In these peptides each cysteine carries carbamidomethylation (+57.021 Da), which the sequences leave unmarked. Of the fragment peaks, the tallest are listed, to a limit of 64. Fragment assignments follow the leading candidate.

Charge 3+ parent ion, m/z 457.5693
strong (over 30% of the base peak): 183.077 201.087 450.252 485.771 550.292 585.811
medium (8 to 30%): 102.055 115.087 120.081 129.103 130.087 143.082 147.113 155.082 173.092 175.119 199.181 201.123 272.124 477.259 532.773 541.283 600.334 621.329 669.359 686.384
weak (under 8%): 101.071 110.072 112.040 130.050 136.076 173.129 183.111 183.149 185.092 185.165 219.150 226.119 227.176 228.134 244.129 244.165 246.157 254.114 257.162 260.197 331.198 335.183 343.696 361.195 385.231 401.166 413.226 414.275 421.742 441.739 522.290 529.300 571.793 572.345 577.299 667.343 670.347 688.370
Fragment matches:
a1: 102.055
imm H: 110.072
internal AA-CO: 115.087
imm F: 120.081
b1: 130.050
internal AA: 143.082
a2: 173.092
y1: 175.119
b2-H2O: 183.077
b2: 201.087
a3: 244.129
y2: 246.157
b3-H2O: 254.114
b3: 272.124
y5-NH3^2+: 335.183
y5^2+: 343.696
y3-NH3: 385.231
b4: 401.166
y7-NH3^2+: 413.226
y7^2+: 421.742
y8-NH3^2+: 441.739
y8^2+: 450.252
y9-NH3^2+: 477.259
y9^2+: 485.771
y4-NH3: 522.290
y10-H2O^2+: 541.283
y10^2+: 550.292
y11-NH3^2+: 577.299
y11^2+: 585.811
y12^2+: 621.329
y5-NH3: 669.359
y5: 686.384
Rank 1: [Acetyl]-SAAEAGGVFHRAR (confidence 99%)
Modifications: acetylation on the N-terminus | Chemical formula: C58H91N21O18 | Monoisotopic mass: 1369.6851 Da | Precursor error: +0.7 ppm | Protein's organism: Homo sapiens | Residues the ladder does not order: G7-V8, F9-R11

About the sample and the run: The sample was taken from Homo sapiens. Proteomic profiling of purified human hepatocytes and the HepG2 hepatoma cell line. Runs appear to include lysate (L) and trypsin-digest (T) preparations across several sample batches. Sample details: method: Q Exactive, LC-MS/MS. Digestion was done with trypsin. Fragmented by HCD.